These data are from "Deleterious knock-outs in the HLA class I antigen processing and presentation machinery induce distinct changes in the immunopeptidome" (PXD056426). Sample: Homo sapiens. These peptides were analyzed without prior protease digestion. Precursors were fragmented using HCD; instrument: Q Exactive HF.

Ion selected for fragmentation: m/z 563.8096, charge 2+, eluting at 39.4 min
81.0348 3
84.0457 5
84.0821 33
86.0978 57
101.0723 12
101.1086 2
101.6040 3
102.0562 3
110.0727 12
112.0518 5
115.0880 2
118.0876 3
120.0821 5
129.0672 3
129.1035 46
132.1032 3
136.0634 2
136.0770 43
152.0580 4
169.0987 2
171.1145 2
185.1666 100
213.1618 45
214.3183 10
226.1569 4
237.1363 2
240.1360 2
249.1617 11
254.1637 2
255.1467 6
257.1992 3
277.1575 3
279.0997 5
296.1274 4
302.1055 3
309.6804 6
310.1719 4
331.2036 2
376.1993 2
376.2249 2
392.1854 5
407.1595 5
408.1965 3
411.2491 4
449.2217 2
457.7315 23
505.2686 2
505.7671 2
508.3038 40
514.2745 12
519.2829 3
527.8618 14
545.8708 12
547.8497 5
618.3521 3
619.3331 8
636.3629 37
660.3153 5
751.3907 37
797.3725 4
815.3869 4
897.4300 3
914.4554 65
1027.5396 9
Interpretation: VLYDQPRHV 0.99
Modifications: none
Formula: C51H79N15O14
Theoretical neutral mass: 1125.5931 Da
Mass error: +10.2 ppm
Share of listed intensity explained: 73%
Cleavages seen: 8 of 8
Order not shown by the fragments: none
Explained peaks: 84.0457 imm Q-NH3, 86.0978 imm L/I, 101.0723 imm Q, 110.0727 imm H, 118.0876 y1+, 136.0770 imm Y, 185.1666 a2+, 213.1618 b2+, 237.1363 y2-H2O+, 249.1617 int. LY-CO, 254.1637 int. PR, 255.1467 y2+, 277.1575 int. LY, 279.0997 int. YD, 310.1719 y5-NH3++, 376.1993 y6++, 376.2249 b3+, 392.1854 int. LYD, 407.1595 int. YDQ, 411.2491 y3+, 449.2217 y7-NH3++, 457.7315 y7++, 505.2686 b8++, 505.7671 b8++ M+1, 508.3038 y4+, 514.2745 y8++, 519.2829 int. QPRH, 636.3629 y5+, 751.3907 y6+, 897.4300 y7-NH3+, 914.4554 y7+, 1027.5396 y8+